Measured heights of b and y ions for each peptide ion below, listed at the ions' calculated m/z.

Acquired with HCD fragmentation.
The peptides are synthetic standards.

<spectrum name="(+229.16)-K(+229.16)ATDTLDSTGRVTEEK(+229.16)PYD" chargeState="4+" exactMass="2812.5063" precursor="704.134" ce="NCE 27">
<mz_array>134.045 294.218 297.108 329.736 380.260 394.161 437.774 488.297 535.638 544.839 568.661 587.428 602.353 645.358 645.869 688.372 724.904 751.419 805.915 807.458 863.428 880.461 919.970 970.494 1028.008 1032.055 1114.050 1209.620</mz_array>
<intensity_array>3 11 4 9 10 26 100 14 17 11 3 5 69 18 7 23 4 12 48 8 12 15 6 27 4 3 4 3</intensity_array>
<ann>"y1" "b1(2+)" "y2" "b2(2+)" "b3(2+)" "y3" "b4(2+)" "b5(2+)" "b11(3+)" "b6(2+)" "b12(3+)" "b1" "b7(2+)" "b14(3+)" "b8(2+)" "b15(3+)" "b10(2+)" "y4" "y12(2+)" "b16(3+)" "y13(2+)" "y5" "y14(2+)" "y15(2+)" "y16(2+)" "b15(2+)" "y18(2+)" "y8"</ann>
</spectrum>

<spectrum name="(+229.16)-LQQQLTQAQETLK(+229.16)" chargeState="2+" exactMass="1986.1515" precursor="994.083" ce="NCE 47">
<mz_array>343.254 376.276 471.313 489.360 590.407 599.371 719.450 727.430 840.514 847.509 918.546 941.562 1069.620 1268.716</mz_array>
<intensity_array>100 51 86 19 13 57 7 53 14 4 3 10 4 2</intensity_array>
<ann>"b1" "y1" "b2" "y2" "y3" "b3" "y4" "b4" "b5" "y5" "y6" "b6" "b7" "b9"</ann>
</spectrum>

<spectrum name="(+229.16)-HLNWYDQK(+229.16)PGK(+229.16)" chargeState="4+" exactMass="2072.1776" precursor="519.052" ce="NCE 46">
<mz_array>184.118 240.660 265.679 297.682 367.229 376.276 390.721 433.297 444.308 480.313 508.337 530.350 565.850 594.356 647.382 780.435 1058.526</mz_array>
<intensity_array>7 3 5 26 100 21 3 27 12 36 17 85 16 60 7 5 1</intensity_array>
<ann>"b1(2+)" "b2(2+)" "y3(2+)" "b3(2+)" "b1" "y1" "b4(2+)" "y2" "y4(2+)" "b2" "y5(2+)" "y3" "y6(2+)" "b3" "y7(2+)" "b4" "b6"</ann>
</spectrum>

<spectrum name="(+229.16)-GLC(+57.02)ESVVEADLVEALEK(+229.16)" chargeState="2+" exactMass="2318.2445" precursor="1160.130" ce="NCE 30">
<mz_array>376.276 400.276 505.318 618.402 689.349 689.440 776.381 818.482 875.449 974.518 1030.635 1103.560 1145.661 1174.598 1216.699 1289.625 1345.741 1402.708 1444.810 1501.777 1630.820</mz_array>
<intensity_array>75 25 50 50 25 50 50 50 75 75 75 50 25 25 50 100 50 25 50 50 50</intensity_array>
<ann>"y1" "b2" "y2" "y3" "b4" "y4" "b5" "y5" "b6" "b7" "y7" "b8" "y8" "b9" "y9" "b10" "y10" "b11" "y11" "b12" "b13"</ann>
</spectrum>

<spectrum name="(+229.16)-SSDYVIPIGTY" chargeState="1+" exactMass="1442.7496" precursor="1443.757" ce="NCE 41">
<mz_array>182.081 317.202 404.234 519.261 682.325 781.393 894.477</mz_array>
<intensity_array>1 4 3 100 37 10 1</intensity_array>
<ann>"y1" "b1" "b2" "b3" "b4" "b5" "b6"</ann>
</spectrum>

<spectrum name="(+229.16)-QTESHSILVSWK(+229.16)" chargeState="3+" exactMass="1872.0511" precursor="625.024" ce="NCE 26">
<mz_array>376.276 406.709 450.225 506.767 562.355 563.309 599.861 612.843 649.387 656.359 748.456 861.540</mz_array>
<intensity_array>30 20 70 60 40 100 10 40 80 20 50 30</intensity_array>
<ann>"y1" "b5(2+)" "b6(2+)" "b7(2+)" "y2" "b8(2+)" "y8(2+)" "b9(2+)" "y3" "b10(2+)" "y4" "y5"</ann>
</spectrum>

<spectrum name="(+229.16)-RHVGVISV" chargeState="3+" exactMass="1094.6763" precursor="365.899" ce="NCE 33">
<mz_array>118.086 205.118 262.169 311.703 340.214 386.271 389.748 446.290 489.806 523.330 679.420 778.489</mz_array>
<intensity_array>28 23 3 6 55 4 100 37 12 1 9 20</intensity_array>
<ann>"y1" "y2" "b2(2+)" "b3(2+)" "b4(2+)" "b1" "b5(2+)" "b6(2+)" "b7(2+)" "b2" "b4" "b5"</ann>
</spectrum>

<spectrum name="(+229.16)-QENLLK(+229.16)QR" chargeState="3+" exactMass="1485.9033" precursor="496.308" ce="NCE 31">
<mz_array>175.119 303.178 358.229 443.805 487.271 500.827 565.348 592.874 601.314 656.903 660.435 714.398 827.482</mz_array>
<intensity_array>60 9 21 12 42 44 32 90 77 100 15 68 16</intensity_array>
<ann>"y1" "y2" "b1" "y5(2+)" "b2" "y6(2+)" "y7(2+)" "b6(2+)" "b3" "b7(2+)" "y3" "b4" "b5"</ann>
</spectrum>

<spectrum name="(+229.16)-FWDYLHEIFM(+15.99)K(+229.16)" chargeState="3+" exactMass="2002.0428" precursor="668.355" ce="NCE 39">
<mz_array>335.693 376.276 377.239 523.311 525.286 546.279 563.318 610.801 667.343 670.380 678.345 783.464 841.408 912.506 954.492 1049.565 1091.551 1220.594</mz_array>
<intensity_array>2 27 11 8 3 26 7 30 3 14 100 7 87 5 97 2 3 2</intensity_array>
<ann>"y3(2+)" "y1" "b1" "y2" "y6(2+)" "b6(2+)" "b2" "b7(2+)" "b8(2+)" "y3" "b3" "y4" "b4" "y5" "b5" "y6" "b6" "b7"</ann>
</spectrum>

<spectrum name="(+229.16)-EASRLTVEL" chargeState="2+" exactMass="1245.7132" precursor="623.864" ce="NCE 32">
<mz_array>132.102 261.145 337.195 359.213 360.213 393.737 430.250 444.261 444.761 493.795 517.282 558.317 574.345 673.383 730.446 817.478 888.515 1115.626</mz_array>
<intensity_array>5 7 17 15 4 7 5 12 4 15 3 100 1 2 1 3 12 2</intensity_array>
<ann>"y1" "y2" "b4(2+)" "b1" "y3" "b5(2+)" "b2" "b6(2+)" "y8(2+)" "b7(2+)" "b3" "b8(2+)" "y5" "b4" "y6" "y7" "y8" "b8"</ann>
</spectrum>

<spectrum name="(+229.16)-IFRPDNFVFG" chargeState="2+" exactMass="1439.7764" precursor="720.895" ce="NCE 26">
<mz_array>223.108 322.176 343.254 429.755 486.777 560.311 583.287 609.845 646.424 683.379 795.367 858.503 972.546 1098.537 1119.615 1218.683</mz_array>
<intensity_array>19 2 7 55 7 23 2 100 4 71 4 7 2 11 7 22</intensity_array>
<ann>"y2" "y3" "b1" "b5(2+)" "b6(2+)" "b7(2+)" "y5" "b8(2+)" "b3" "b9(2+)" "y7" "b5" "b6" "y9" "b7" "b8"</ann>
</spectrum>